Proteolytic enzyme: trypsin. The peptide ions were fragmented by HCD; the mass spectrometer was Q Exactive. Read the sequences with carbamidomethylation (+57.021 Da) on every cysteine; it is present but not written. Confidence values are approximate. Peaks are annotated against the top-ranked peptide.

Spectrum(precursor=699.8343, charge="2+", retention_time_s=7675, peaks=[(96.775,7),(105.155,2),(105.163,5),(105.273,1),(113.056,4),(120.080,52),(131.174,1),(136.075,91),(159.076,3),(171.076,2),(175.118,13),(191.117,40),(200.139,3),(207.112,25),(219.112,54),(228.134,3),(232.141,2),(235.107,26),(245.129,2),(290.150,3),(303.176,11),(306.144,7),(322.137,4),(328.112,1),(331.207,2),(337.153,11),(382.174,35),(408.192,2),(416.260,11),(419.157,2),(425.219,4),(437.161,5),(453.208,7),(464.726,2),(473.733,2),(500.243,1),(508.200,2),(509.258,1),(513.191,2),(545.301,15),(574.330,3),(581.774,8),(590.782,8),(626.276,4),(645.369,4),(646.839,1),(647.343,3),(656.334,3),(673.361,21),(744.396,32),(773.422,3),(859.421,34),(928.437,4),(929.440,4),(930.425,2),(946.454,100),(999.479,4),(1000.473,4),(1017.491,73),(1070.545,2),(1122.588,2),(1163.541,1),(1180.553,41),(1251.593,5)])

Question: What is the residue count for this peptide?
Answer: Length: 12 residues.

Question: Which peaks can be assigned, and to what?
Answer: 175.12: y_1, 303.18: y_2, 416.26: y_3, 545.30: y_4, 673.36: y_5, 744.40: y_6, 859.42: y_7, 946.45: y_8, 473.73: y_8^2, 1017.49: y_9, 1180.55: y_10, 590.78: y_10^2, 1251.59: y_11, 219.11: b_2, 382.17: b_3, 453.21: b_4, 656.33: y_5-17, 928.44: y_8-18, 464.73: y_8-18^2, 999.48: y_9-18, 1000.47: y_9-17, 500.24: y_9-18^2, 581.77: y_10-18^2, 191.12: a_2, 425.22: a_4, 159.08: int AS, 207.11: int AY-28, 235.11: int AY, 306.14: int AYA, 322.14: int YAS, 437.16: int YASD, 120.08: immonium F, 136.08: immonium Y, 929.44: y_8-18 13C

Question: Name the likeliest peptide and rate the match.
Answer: FAYASDAQELQR (confident, 99%)